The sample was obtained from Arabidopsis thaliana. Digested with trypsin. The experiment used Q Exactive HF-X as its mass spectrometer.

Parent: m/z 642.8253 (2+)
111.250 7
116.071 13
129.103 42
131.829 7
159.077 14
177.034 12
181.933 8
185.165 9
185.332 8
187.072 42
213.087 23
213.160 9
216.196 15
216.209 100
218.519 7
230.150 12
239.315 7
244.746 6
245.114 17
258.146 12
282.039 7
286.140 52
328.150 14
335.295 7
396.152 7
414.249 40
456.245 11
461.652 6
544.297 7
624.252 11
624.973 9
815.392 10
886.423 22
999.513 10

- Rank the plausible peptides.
  GEVIANGSTKPN[+0.9840]P
Confidence: fairly confident

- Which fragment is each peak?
  116.07 = y1 | 159.08 = a2 | 187.07 = b2 | 213.09 = y2-H2O | 258.15 = a3 | 286.14 = b3 | 328.15 = y3 | 456.25 = y4 | 815.39 = y8 | 886.42 = y9 | 999.51 = y10

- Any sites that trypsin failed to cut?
  No site was missed.

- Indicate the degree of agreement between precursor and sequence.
  Calculation gives m/z 642.8251, hence an error of +0.2 ppm.